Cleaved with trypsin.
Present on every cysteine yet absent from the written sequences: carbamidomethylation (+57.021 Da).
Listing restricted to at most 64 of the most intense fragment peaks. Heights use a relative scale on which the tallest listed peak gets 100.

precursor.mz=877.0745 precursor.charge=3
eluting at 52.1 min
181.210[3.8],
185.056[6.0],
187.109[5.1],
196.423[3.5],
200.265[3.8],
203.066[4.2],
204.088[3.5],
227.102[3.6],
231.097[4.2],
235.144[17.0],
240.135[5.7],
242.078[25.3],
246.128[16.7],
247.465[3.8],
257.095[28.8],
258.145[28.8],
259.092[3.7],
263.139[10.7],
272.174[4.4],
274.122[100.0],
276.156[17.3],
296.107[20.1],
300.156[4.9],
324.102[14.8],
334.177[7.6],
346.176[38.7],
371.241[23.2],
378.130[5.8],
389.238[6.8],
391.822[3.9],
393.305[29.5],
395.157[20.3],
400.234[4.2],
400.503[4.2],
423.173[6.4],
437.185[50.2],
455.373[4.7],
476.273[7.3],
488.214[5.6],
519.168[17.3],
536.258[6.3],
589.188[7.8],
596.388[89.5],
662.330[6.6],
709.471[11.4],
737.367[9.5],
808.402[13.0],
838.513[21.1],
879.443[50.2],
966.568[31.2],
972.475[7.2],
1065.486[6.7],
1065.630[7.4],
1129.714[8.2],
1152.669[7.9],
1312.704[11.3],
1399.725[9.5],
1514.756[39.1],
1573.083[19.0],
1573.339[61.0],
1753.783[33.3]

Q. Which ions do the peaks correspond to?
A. y3 +PVR at 371.241 | y5 +PK at 596.388 | y6 +L at 709.471 | y7 +E at 838.513 | y8 +Q at 966.568 | y9 +V at 1065.630 | y10 +S at 1152.669 | y11 +C at 1312.704 | y12 +S at 1399.725 | y13 +D at 1514.756 | b2 +DS at 203.066 | b2-H2O at 185.056 | b3-H2O at 242.078

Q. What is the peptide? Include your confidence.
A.
1) DSGYYGTEELDSCSVQELPKPVR (near certain)

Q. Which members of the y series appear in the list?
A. y3, y5, y6, y7, y8, y9, y10, y11, y12 and y13.

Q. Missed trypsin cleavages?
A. Zero.